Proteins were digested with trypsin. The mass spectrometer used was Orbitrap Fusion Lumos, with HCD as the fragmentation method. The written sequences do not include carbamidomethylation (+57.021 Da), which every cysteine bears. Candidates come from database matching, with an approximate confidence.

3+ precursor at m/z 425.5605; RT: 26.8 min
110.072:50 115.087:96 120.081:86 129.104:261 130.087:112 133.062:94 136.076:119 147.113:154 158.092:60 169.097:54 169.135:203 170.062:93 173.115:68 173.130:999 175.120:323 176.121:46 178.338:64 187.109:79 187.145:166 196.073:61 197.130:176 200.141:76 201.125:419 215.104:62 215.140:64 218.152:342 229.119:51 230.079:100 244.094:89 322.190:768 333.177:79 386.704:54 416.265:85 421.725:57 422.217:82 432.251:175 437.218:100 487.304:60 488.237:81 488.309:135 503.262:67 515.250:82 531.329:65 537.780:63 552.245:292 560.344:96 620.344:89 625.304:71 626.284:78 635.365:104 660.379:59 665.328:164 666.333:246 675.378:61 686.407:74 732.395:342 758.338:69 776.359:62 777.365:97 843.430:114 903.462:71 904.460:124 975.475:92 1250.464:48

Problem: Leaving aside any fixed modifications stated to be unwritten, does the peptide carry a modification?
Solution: Modifications to report: none.

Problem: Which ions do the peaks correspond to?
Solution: 147.113 is y1 +K; 218.152 is y2 +A; 333.177 is y3 +D; 432.251 is y4 +V; 560.344 is y5 +K; 675.378 is y6 +D; 732.395 is y7 +G; 975.475 is y9 +DQ; 488.237 is y9²⁺; 537.780 is y10²⁺ +V; 201.125 is b2 +SL; 843.430 is b8; 422.217 is b8²⁺; 129.104 is y1-H2O; 130.087 is y1-NH3; 200.141 is y2-H2O; 421.725 is y8-H2O²⁺; 173.130 is a2

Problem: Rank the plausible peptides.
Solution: SLVDQGDKVDAK
Probability correct: 0.99

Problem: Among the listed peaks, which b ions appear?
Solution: b2 and b8.

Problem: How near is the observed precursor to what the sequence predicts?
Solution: The calculated m/z equals 425.5577; accordingly, the error equals +6.5 ppm.

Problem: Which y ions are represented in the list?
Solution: y1, y2, y3, y4, y5, y6, y7, y9 and y10.

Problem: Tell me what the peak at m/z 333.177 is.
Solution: The ion y3 accounts for m/z 333.177: the last 3 residues (DAK), charge 1+.